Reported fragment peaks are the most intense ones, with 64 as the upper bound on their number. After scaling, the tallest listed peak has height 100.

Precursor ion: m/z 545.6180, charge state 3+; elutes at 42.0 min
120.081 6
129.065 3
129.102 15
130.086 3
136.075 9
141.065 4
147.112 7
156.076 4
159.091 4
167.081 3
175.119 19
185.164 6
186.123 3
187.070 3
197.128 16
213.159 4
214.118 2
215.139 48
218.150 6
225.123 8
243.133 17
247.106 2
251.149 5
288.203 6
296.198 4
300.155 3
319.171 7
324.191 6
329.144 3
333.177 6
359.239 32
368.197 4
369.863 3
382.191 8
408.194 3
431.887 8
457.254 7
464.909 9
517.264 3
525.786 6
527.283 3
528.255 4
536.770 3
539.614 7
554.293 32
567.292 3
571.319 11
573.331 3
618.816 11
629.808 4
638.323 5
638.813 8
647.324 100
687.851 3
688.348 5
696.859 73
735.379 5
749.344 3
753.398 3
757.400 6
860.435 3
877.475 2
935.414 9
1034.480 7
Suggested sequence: ELVGEGHRWPDLAR [firm]
Matched intensity: 70%
Backbone bonds with an ion: 11 of 13
Residues whose order the peaks leave open: P10-D11, L12-A13
Interpreted peaks:
ion	m/z
immonium W	159.091
y1	175.119
internal-LV-CO	185.164
internal-GE	187.070
internal-LV	213.159
a2	215.139
b2-H2O	225.123
b2	243.133
internal-DLA	300.155
b3-H2O	324.191
y3	359.239
y11³⁺	431.887
y7²⁺	457.254
y12³⁺	464.909
y8-NH3²⁺	517.264
y8²⁺	525.786
prec-H2O³⁺	539.614
y9²⁺	554.293
y5	571.319
y10²⁺	618.816
y11-H2O²⁺	638.323
y11²⁺	647.324
y12-H2O²⁺	687.851
y12-NH3²⁺	688.348
y12²⁺	696.859
y13²⁺	753.398
y6	757.400
b8-H2O	860.435

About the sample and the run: Taxon: Maribacter sp. MAR_2009_72. The study asks how particle-associated Maribacter strains degrade laminarin without a canonical polysaccharide utilization locus. Maribacter sp. MAR_2009_72 was grown on limiting casamino acids alone or with added laminarin, glucose or galactose, in triplicate cultures, and whole-cell proteomes were compared. Recorded for this sample: strain: MAR_2009_72 (DSM 29384); material: cells; medium: HaHa_100V with 0.3 g/L casamino acids; treatment: galactose; dose: 2 g/L; time: harvest at OD600 0.25. The proteins were cleaved with trypsin. The measurements used Q Exactive HF as the mass spectrometer and HCD for fragmentation.